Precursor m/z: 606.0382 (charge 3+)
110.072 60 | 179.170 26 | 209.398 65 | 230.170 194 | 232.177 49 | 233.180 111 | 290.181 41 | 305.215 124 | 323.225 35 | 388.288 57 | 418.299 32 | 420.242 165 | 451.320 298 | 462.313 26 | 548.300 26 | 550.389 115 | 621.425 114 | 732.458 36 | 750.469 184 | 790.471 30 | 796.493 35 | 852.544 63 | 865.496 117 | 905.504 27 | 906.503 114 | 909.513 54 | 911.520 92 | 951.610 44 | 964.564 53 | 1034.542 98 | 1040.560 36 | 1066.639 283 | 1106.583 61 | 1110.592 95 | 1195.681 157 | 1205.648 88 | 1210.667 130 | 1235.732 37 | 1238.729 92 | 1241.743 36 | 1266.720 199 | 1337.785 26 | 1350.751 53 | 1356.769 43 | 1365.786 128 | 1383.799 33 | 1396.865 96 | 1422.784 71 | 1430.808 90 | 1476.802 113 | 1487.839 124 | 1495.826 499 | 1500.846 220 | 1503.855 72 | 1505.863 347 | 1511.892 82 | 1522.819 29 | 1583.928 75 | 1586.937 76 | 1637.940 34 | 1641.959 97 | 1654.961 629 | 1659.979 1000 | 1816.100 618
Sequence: (+304.21)-DK(+304.21)VDEAVK(+304.21)
Certainty: 99%
Precursor error: +0.2 ppm | Intensity explained: 35% | Backbone bonds with an ion: 7 of 7 | From protein: Bifunctional glutamate/proline--tRNA ligase (EPRS, A0A9F5IZ24) | Taxon: Python bivittatus | Observed mass: 1815.093 Da | Stretches of unproven order: none
Ion assignments:
305.22 → intact tag
420.24 → b1
451.32 → y1
550.39 → y2
621.43 → y3
732.46 → y4-H2O
750.47 → y4
852.54 → b2
865.50 → y5
951.61 → b3
964.56 → y6
1066.64 → b4
1195.68 → b5
1238.73 → a6
1266.72 → b6
1337.79 → a7
1365.79 → b7
1396.87 → y7
1816.10 → p

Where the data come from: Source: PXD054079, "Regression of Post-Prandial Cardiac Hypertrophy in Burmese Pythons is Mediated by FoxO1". Sampled organism(s): Python bivittatus. Experimental condition: material: heart ventricle tissue; mixed: pooled feeding timepoints (TMT multiplex). The peptides come from proteins digested with trypsin. What were the spectra measured on? Q Exactive HF-X. These are deconvoluted peaks, so an ion of higher charge, the precursor included, can appear at its 1+ m/z.